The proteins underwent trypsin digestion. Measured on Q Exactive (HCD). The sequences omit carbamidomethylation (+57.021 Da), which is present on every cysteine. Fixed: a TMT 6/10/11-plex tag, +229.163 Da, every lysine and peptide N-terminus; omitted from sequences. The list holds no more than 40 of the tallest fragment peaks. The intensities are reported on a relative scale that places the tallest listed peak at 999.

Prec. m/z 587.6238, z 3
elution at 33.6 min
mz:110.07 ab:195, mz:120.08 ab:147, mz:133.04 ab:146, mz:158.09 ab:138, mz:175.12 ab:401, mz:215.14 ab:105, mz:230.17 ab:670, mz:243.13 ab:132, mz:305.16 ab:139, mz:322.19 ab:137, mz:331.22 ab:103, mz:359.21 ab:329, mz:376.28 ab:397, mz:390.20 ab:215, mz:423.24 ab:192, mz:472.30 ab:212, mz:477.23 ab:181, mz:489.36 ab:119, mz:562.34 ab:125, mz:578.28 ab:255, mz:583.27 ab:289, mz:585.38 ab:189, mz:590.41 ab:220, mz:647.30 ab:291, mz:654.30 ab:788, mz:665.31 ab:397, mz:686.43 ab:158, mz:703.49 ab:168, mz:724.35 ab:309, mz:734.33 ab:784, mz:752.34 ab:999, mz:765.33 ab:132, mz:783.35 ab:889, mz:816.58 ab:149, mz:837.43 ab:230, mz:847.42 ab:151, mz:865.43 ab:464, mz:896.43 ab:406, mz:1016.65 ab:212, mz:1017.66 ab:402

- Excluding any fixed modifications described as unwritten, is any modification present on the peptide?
  No, none to report.

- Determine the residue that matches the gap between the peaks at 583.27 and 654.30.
  Between the peaks lies a gap of 71.03, matching alanine (A), for which the residue mass is 71.04.

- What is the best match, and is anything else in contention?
  CSTSSLLEACTFR
Conf.: 99%

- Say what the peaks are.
  immonium F 120.08, immonium C(cam) 133.04, y1-NH3 158.09, y1 175.12, internal LE-CO 215.14, cleaved tag 230.17, internal LE 243.13, y2-NH3 305.16, y2 322.19, b1 390.20, y3 423.24, b2 477.23, b3 578.28, y4 583.27, b4-H2O 647.30, y5 654.30, b4 665.31, a5 724.35, b5-H2O 734.33, b5 752.34, y6-H2O 765.33, y6 783.35, a6 837.43, b6-H2O 847.42, b6 865.43, y7 896.43